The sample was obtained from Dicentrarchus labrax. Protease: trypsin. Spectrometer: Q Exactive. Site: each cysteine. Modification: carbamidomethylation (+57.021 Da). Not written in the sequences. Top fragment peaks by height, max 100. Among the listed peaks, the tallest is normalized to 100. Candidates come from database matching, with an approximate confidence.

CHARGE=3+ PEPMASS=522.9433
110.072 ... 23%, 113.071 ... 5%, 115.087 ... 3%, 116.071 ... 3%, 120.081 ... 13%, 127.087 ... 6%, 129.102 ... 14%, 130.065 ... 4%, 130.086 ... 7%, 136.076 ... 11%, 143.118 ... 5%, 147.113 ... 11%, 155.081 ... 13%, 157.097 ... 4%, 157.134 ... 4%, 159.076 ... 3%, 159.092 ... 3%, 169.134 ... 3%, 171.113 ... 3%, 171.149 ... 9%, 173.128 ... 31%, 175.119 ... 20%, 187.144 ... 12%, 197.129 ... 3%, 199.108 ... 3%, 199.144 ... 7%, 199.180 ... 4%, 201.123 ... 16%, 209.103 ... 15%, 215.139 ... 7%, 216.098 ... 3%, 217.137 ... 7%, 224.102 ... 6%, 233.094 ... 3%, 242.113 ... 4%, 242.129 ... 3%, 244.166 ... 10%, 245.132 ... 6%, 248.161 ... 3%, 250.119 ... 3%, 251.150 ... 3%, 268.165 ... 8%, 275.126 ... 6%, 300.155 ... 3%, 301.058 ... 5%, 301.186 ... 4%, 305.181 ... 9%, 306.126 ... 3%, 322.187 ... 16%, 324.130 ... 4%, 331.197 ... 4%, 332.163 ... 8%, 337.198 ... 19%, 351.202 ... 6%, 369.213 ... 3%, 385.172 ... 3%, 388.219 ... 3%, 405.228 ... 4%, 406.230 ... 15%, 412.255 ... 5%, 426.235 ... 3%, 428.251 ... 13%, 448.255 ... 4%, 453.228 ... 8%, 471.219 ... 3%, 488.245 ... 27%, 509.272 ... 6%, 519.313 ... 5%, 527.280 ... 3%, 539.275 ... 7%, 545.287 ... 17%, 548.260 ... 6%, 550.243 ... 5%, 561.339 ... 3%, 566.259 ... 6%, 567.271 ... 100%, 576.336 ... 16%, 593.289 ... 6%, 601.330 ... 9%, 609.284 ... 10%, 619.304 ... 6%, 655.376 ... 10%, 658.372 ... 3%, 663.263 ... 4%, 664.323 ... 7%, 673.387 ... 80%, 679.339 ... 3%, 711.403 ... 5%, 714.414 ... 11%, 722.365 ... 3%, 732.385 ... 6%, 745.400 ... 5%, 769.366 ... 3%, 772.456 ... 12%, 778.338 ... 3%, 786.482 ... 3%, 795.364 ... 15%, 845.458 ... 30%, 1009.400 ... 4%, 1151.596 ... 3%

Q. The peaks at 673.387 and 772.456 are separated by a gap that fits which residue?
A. Measured gap 99.069 versus residue mass 99.068: a match to valine (V).

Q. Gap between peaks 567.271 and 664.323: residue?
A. Gap 97.052: proline (P), residue mass 97.053.

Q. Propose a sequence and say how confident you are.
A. AHLMNPMVPGLTGTK, firm, 99%

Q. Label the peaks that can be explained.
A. Imm-H = 110.072, y2-17^2 = 116.071, internal PG-28 = 127.087, y1-18 = 129.102, y1-17 = 130.086, internal GL-28 = 143.118, y1 = 147.113, internal PG = 155.081, internal TG = 159.076, internal VP-28 = 169.134, internal GL = 171.113, internal LT-28 = 187.144, internal VP = 197.129, b2 = 209.103, internal LT = 215.139, internal LM-28 = 217.137, internal LM = 245.132, y2 = 248.161, internal HL = 251.150, internal PGL = 268.165, y3 = 305.181, b3 = 322.187, y7^2 = 337.198, internal PGLT = 369.213, y4-18 = 388.219, y4 = 406.230, internal PGLTG = 426.235, b4 = 453.228, y5 = 519.313, internal PGLTGT = 527.280, a5 = 539.275, b5-17 = 550.243, b5 = 567.271, y6 = 576.336, y7-18 = 655.376, b6 = 664.323, y7 = 673.387, y8 = 772.456, b7-17 = 778.338, b7 = 795.364

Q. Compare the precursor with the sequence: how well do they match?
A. Against the calculated m/z of 522.9425, the error is +1.4 ppm.